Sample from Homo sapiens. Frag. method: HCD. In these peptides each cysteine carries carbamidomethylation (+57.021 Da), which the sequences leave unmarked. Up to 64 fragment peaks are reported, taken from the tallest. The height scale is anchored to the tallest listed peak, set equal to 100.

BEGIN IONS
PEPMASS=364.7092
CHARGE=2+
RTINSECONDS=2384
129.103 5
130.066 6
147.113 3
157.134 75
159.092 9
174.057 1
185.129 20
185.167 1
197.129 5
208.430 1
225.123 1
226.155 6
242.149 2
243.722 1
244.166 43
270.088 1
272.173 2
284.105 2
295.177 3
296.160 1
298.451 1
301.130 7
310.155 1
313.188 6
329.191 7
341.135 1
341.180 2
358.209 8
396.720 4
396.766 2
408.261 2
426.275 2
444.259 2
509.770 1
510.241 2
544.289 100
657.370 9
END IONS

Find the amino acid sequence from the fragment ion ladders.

The precursor appears at m/z 364.7092 with charge 2+; its neutral mass is 727.404 Da.

The y ions, taken from the C-terminus, build up from water plus a proton (19.018):
y1 147.113: +128.095 = K
y2 244.166: +97.053 = P
y3 358.209: +114.043 = N
y4 544.289: +186.080 = W
y5 657.370: +113.081 = L/I
Last y ion to whole peptide (MH+): 71.04 = A

Answer: the peptide is ALWNPK, with calculated mass 727.402 Da. Caveat: nothing in these steps tells L from I.

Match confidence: very strong, 98%
Annotation: y1 at 147.11, y2 at 244.17, y3 at 358.21, y4 at 544.29, y5 at 657.37, y5²⁺ at 329.19, b2 at 185.13, y1-H2O at 129.10, y2-H2O at 226.16, y3-NH3 at 341.18, a2 at 157.13, internal WN at 301.13, immonium W at 159.09